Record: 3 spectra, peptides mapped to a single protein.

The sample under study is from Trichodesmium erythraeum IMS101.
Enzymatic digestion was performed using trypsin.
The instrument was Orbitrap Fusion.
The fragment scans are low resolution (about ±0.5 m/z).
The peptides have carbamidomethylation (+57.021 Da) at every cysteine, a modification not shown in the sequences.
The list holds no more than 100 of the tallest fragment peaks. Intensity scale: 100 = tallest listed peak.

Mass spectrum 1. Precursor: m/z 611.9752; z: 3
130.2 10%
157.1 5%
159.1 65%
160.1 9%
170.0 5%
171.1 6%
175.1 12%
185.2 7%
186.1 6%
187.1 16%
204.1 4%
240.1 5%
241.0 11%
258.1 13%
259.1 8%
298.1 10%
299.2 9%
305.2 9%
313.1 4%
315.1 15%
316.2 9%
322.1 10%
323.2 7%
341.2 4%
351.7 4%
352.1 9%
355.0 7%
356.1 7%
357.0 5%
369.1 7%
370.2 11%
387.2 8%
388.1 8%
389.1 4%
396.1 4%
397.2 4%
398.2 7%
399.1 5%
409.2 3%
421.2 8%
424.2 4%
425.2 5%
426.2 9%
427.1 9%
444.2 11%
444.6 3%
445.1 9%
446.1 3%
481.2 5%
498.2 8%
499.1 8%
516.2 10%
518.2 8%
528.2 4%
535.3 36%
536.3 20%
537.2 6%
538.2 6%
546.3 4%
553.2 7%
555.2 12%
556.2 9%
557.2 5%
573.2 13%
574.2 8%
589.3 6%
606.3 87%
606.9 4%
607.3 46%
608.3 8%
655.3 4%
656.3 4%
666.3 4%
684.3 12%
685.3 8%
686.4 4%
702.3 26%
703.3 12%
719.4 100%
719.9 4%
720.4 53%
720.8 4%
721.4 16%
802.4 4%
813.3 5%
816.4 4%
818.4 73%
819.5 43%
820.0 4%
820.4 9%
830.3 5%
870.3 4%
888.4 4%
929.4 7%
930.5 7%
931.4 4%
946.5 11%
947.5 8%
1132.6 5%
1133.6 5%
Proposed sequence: SVQEEEWQVLANVFR (prob. 0.99)
Fragment annotation: y6 (719.4); y5 (606.3); y7 (818.4); imm W (159.1); y7 iso1 (819.5); y4 (535.3); b6 (702.3); b2 (187.1); b3 (315.1); b5 (573.2); b6 iso1 (703.3); y1 (175.1); b5-H2O (555.2); b6-H2O (684.3); y8 (946.5); b4 (444.2); b3-NH3 (298.1); y2 (322.1); b4-NH3 (427.1); y2-NH3 (305.2); b4-H2O (426.2); y4-NH3 (518.2); y3 (421.2); y8 iso1 (947.5); y5-NH3 (589.3); y9 (1132.6); y1-H2O (157.1); b7-H2O (870.3); b7 (888.4); b7^2 (444.6)

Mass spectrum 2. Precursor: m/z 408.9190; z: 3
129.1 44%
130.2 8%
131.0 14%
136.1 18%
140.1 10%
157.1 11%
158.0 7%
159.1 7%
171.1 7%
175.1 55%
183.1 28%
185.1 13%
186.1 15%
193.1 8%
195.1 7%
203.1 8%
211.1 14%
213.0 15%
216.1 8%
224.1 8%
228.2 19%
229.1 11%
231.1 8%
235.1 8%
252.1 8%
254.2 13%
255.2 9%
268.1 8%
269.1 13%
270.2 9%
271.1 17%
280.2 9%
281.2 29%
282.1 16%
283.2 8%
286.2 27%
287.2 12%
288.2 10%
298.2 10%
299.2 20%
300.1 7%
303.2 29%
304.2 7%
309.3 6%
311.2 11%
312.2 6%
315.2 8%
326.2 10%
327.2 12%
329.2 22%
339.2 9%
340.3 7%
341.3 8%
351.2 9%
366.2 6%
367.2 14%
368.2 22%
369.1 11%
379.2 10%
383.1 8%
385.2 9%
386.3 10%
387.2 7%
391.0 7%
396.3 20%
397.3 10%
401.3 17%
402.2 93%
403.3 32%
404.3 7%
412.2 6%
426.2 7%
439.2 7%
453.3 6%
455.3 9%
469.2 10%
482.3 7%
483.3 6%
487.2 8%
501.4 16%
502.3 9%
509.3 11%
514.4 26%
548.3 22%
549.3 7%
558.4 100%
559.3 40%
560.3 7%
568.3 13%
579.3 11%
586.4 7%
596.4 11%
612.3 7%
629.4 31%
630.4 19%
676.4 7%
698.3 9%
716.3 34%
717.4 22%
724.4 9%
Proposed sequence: GKLPISAGVVQR (prob. 0.99)
Fragment annotation: y5 (558.4); y3 (402.2); y1 (175.1); y5 iso1 (559.3); y7 (716.3); y3 iso1 (403.3); y6 (629.4); y2 (303.2); b3-H2O (281.2); y2-NH3 (286.2); b4 (396.3); b3 (299.2); y4 (501.4); b2 (186.1); b6 (596.4); y1-H2O (157.1); b5 (509.3); y3-NH3 (385.2); b8 (724.4); y6^2 (315.2); y6-NH3 (612.3); b9^2 (412.2)

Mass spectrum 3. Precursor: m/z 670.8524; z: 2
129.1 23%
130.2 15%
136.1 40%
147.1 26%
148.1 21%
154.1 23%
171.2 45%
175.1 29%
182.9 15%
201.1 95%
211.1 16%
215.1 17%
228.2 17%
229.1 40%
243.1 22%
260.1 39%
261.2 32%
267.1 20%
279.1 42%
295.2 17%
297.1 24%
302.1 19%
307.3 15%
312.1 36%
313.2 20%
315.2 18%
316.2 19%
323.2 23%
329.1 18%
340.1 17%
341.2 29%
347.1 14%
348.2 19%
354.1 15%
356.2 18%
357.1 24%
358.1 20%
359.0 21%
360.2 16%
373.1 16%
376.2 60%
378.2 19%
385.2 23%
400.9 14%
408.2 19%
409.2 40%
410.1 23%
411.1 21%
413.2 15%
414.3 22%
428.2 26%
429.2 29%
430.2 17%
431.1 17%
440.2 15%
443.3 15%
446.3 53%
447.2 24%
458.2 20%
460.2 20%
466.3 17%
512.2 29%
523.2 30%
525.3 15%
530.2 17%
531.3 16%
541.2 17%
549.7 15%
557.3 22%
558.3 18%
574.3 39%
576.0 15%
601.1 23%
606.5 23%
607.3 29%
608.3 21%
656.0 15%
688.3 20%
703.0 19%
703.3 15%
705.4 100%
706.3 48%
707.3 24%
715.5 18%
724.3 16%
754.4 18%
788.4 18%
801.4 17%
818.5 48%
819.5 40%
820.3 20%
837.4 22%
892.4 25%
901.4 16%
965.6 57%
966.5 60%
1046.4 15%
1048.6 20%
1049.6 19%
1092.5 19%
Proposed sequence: DLM[Oxidation]FLMQSVIK (prob. 0.99)
Fragment annotation: y6 (705.4); a2 (201.1); b3 (376.2); y8 (965.6); y4 (446.3); y6 iso1 (706.3); y7 (818.5); b2 (229.1); y5 (574.3); y2 (260.1); b4 (523.2); y3-H2O (341.2); y4-H2O (428.2); y1 (147.1); y1-H2O (129.1); a3 (348.2); y7-NH3 (801.4); b2-H2O (211.1)

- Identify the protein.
  Uncharacterized protein (Tery_3997, Q10XK4).

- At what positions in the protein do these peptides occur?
  DLMFLMQSVIK (338-348), GKLPISAGVVQR (352-363), SVQEEEWQVLANVFR (375-389).

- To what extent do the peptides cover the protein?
  9% coverage, from 38 of 441 residues.